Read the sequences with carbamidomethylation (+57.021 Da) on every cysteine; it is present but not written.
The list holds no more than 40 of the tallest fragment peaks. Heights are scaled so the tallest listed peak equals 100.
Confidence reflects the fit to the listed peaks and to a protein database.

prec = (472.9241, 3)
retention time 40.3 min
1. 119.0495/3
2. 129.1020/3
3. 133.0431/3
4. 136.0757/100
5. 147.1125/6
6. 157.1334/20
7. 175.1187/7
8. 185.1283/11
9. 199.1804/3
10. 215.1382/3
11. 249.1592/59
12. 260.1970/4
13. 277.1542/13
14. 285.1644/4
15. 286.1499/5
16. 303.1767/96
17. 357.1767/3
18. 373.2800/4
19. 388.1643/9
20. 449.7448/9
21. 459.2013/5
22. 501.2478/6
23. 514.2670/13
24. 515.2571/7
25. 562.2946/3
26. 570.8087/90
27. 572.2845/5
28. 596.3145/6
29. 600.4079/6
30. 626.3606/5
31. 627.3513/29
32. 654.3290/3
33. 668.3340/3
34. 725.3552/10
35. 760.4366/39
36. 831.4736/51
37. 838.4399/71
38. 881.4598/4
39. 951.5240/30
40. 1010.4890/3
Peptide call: YLLENLRPDQR (99%)
Matched intensity: 59%
Bonds covered: 7 of 10
Protein: Glycerophosphodiester phosphodiesterase GDE1 (SMACR_02434, A0A8S8ZNP5)
Location: 356-366
Organism: Sordaria macrospora
Neutral mass: 1415.750 Da
Order not shown by the fragments: N5-R7, P8-D9
Matched peaks: 136.0757: Imm-Y; 175.1187: y1; 249.1592: a2; 277.1542: b2; 285.1644: y2-18; 286.1499: y2-17; 303.1767: y2; 357.1767: LEN internal; 449.7448: y7^2; 514.2670: y8^2; 515.2571: y4; 562.2946: y9-17^2; 570.8087: y9^2; 627.3513: y10^2; 654.3290: y5-17; 881.4598: y7-17

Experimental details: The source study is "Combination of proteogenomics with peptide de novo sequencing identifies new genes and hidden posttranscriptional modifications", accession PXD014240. The origin of the sample is Sordaria macrospora. The sample: strain: R19027 (wild type); genotype: wild type; genome: PRJNA391581; material: mycelium; time: 7 days; medium: BMM liquid medium; method: trypsin digestion, pH 8. The sample was digested using trypsin.